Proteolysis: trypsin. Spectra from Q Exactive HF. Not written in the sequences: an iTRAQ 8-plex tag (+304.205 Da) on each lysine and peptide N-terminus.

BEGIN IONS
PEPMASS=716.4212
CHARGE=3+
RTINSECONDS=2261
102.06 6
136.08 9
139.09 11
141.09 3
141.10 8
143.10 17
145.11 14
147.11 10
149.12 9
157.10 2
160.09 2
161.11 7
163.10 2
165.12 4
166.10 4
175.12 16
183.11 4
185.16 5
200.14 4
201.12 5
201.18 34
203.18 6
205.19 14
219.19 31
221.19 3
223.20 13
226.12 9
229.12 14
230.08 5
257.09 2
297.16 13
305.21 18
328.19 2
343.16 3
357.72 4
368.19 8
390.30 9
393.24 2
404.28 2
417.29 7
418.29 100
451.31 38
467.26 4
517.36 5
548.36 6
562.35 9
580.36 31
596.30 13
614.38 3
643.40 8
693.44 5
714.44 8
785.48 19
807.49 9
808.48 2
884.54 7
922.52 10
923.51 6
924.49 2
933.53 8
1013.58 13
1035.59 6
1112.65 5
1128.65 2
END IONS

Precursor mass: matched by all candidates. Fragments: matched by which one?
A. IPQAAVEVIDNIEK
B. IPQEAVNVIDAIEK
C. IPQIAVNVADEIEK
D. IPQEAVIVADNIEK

A, sequence IPQAAVEVIDNIEK.

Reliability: very strong, 99%
Interpreted peaks: {"451.31": "y1", "580.36": "y2", "693.44": "y3", "807.49": "y4", "922.52": "y5", "1035.59": "y6", "418.29": "b1", "643.40": "b3", "714.44": "b4", "785.48": "b5", "884.54": "b6", "1013.58": "b7", "1112.65": "b8", "562.35": "y2-H2O", "390.30": "a1", "201.12": "VE-CO internal", "226.12": "PQ internal", "229.12": "VE internal", "230.08": "DN internal", "297.16": "PQA internal", "328.19": "VEV internal", "343.16": "IDN internal", "368.19": "PQAA internal", "467.26": "PQAAV internal", "596.30": "PQAAVE internal", "102.06": "Imm-E", "305.21": "tag ion"}